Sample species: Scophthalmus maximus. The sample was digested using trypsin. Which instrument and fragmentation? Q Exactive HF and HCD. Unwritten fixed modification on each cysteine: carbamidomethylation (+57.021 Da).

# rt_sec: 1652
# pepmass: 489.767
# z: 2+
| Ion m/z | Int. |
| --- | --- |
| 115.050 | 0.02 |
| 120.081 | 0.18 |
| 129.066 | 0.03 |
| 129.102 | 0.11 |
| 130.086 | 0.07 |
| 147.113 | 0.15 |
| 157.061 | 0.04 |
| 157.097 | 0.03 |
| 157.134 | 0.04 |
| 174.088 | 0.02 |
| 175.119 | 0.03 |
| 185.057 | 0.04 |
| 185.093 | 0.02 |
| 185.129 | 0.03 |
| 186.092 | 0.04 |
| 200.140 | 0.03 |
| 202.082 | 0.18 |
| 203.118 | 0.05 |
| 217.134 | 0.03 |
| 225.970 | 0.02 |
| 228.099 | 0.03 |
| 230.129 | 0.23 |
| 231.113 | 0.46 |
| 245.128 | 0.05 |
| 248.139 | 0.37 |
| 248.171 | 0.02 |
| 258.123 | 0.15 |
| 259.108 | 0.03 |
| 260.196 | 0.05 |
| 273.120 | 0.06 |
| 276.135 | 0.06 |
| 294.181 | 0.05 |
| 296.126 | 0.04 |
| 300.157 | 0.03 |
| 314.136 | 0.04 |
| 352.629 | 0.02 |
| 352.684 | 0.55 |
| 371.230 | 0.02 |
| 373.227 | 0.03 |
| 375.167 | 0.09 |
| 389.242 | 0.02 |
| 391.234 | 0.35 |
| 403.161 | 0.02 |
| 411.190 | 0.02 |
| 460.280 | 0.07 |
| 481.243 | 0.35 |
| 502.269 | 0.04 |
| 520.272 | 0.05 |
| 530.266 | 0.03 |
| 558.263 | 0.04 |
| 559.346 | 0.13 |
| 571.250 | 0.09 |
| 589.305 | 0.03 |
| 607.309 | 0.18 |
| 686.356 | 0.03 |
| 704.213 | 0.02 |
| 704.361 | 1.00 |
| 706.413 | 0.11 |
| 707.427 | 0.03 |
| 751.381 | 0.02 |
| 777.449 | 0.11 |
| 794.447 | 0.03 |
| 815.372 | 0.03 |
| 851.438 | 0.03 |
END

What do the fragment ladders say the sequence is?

A neutral mass of 977.519 Da follows from the precursor at m/z 489.767 with charge 2+.

For the y series, read from the C-terminus and start from water plus a proton (19.018):
y1 147.113: +128.095 = K
y2 260.196: +113.083 = L/I
y3 389.242: +129.046 = E
y4 460.280: +71.038 = A
y5 559.346: +99.066 = V
y6 706.413: +147.067 = F
y7 777.449: +71.036 = A
The gap from the last y ion to the whole peptide (MH+) is 201.08, which corresponds to perhaps N + S (order unknown)

We read the b series from the N-terminus, starting from a proton (1.007):
b2 202.082: +201.075 = perhaps N + S (order unknown)
b3 273.120: +71.038 = A

The steps fix <gap 201.075>AFVAELK, where a mass stands for residues that they leave open. Any L could be I.

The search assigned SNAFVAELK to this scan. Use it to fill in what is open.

SN weighs 201.075, for the gap of 201.075.
The peptide's calculated mass is 977.518 Da.

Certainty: 99%
Peak labels:
120.081,F immonium
129.102,y1-18
130.086,y1-17
147.113,y1
174.088,a2
185.057,b2-17
202.082,b2
260.196,y2
273.120,b3
300.157,internal VAE
371.230,y3-18
389.242,y3
403.161,b4-17
460.280,y4
559.346,y5
706.413,y6
777.449,y7